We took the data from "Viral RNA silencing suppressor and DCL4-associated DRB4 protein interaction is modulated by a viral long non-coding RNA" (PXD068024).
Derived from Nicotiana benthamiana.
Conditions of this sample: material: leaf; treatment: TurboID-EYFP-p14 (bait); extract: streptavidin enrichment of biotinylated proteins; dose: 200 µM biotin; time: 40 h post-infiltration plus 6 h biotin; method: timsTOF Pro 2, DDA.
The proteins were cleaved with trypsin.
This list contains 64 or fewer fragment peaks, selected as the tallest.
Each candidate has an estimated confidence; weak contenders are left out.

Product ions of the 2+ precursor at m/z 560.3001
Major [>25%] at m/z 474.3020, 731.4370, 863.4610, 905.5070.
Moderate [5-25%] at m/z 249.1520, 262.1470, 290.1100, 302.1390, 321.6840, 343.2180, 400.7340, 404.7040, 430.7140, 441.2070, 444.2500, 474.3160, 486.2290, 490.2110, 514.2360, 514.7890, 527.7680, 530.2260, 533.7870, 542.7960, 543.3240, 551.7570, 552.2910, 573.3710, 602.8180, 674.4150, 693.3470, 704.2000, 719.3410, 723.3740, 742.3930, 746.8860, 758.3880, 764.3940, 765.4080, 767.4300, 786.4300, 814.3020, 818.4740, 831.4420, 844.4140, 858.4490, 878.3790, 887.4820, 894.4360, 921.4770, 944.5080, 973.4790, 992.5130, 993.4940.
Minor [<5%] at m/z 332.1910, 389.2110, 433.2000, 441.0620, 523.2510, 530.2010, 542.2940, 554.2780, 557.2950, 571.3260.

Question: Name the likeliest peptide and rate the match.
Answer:
#1 DVSSGTVVISR (0.99)

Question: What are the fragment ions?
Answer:
262.1470,y2
474.3020,y4
573.3710,y5
674.4150,y6
731.4370,y7
818.4740,y8
905.5070,y9
302.1390,b3
858.4490,b9
400.7340,y8-H2O 2+
887.4820,y9-H2O
444.2500,y9-H2O 2+